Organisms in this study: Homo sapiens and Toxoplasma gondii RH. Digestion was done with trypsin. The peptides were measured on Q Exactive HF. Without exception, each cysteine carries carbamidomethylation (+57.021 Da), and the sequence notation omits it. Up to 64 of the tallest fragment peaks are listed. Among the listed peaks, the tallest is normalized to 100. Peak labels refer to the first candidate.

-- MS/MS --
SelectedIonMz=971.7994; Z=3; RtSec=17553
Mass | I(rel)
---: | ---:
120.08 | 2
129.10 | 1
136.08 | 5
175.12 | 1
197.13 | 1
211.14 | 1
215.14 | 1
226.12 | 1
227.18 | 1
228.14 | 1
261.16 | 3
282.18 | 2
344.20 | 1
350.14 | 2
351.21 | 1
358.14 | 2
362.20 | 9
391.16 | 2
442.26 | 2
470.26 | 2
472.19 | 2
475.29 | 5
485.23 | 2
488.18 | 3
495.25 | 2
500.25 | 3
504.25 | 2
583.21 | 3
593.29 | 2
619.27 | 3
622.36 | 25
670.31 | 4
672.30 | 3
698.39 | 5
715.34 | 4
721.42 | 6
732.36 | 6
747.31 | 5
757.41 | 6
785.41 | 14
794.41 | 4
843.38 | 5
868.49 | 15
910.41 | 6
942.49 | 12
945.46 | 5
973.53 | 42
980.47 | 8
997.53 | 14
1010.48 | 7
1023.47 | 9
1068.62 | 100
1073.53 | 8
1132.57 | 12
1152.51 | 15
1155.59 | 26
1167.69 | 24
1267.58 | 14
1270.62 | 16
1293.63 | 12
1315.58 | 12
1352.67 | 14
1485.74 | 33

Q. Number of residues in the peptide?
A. The peptide has 25 residues.

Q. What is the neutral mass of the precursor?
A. Using (m/z − 1.00728) × 3, the mass is 2912.376 Da.

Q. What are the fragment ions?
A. 261.16 is y2; 362.20 is y3; 475.29 is y4; 622.36 is y5; 721.42 is y6; 868.49 is y7; 997.53 is y8; 1155.59 is y10; 1270.62 is y11; 1485.74 is y13; 227.18 is b2; 470.26 is b4; 732.36 is b6; 1023.47 is b9; 1152.51 is b10; 1315.58 is b11; 129.10 is y1-H2O; 344.20 is y3-H2O; 715.34 is b6-NH3; 843.38 is b8-NH3; 350.14 is int. GYE; 391.16 is int. ENF; 120.08 is imm F; 136.08 is imm Y

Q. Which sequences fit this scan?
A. IIENFDAGYEYLTNDGTEFVFLTNK
Reliability: 0.99

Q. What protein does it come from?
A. Prolyl endopeptidase (BN1205_033470, B9QH13, Toxoplasma gondii), residues 391 to 415.

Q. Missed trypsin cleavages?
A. No.